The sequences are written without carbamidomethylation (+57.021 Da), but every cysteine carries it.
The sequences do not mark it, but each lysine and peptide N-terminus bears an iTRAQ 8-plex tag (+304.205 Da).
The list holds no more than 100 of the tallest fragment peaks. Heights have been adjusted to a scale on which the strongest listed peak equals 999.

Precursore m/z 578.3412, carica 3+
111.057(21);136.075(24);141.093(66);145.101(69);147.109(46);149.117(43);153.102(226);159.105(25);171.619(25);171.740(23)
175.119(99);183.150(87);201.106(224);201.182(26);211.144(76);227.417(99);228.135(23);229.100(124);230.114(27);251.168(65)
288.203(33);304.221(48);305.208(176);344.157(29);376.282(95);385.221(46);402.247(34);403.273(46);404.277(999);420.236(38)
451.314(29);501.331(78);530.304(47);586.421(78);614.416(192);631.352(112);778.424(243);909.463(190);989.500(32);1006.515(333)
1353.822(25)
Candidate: VPIIPMFTQNIR (0.99)
Formula: C73[13C]7H133N20[15N]O19S
Matched intensity: 74%
Residues whose order the peaks leave open: none
Assignments: 404.28: b1+, 1006.52: y8+, 778.42: y6+, 201.11: PM-CO internal, 614.42: b3+, 909.46: y7+, 229.10: PM internal, 631.35: y5+, 175.12: y1+, 376.28: a1+, 183.15: PI-CO internal, 501.33: b2+, 586.42: a3+, 211.14: PI internal, 530.30: y4+, 385.22: y3-NH3+, 402.25: y3+, 288.20: y2+, 989.50: y8-NH3+, 344.16: TQN internal, 230.11: TQ internal, 228.14: NI internal

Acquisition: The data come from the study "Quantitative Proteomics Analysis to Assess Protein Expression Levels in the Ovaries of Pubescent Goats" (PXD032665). The biological material was derived from Capra hircus. Experimental condition: strain: Anhui white goat; material: ovary; itraq mix: prepubertal and pubertal ovaries. Cleaved with trypsin. The instrument in this experiment was Q Exactive HF.